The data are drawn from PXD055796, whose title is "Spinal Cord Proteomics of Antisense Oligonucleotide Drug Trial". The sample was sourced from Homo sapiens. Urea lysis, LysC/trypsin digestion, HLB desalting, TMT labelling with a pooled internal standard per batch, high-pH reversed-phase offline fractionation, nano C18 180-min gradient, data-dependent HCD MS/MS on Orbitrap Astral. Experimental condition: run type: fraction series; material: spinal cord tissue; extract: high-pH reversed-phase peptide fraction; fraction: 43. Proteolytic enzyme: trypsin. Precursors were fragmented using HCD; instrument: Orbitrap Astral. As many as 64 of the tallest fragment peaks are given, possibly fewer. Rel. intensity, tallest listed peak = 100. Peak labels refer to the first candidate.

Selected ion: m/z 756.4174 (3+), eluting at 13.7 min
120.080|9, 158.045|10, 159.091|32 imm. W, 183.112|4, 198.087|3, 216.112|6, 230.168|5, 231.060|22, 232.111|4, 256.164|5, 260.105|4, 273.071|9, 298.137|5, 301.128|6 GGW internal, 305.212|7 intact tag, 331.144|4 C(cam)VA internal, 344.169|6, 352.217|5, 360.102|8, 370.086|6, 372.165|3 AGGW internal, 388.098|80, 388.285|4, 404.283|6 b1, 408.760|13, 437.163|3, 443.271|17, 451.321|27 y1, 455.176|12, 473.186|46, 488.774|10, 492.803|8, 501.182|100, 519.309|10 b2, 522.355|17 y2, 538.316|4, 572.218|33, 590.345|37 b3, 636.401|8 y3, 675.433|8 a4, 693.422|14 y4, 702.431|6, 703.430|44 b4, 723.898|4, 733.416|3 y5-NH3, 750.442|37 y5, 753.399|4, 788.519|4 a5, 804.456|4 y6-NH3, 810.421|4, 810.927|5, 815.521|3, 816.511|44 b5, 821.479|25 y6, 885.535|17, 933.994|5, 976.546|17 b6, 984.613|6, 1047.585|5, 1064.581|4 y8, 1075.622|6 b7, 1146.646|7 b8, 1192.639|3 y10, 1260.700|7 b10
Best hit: (tmtpro)-VDAILC(cam)VAGGWAGGNAK(tmtpro) (confidence 0.99)
Modifications: a TMTpro tag on the N-terminus, carbamidomethylation on C6 and a TMTpro tag on K17; Elemental formula: C88[13C]14H165N23[15N]4O28S; Calculated monoisotopic mass: 2266.2389 Da; Mass error: -3.8 ppm; Cleavages seen: 16 of 16; From protein: Dihydropteridine reductase (QDPR, P09417); Taxon: Homo sapiens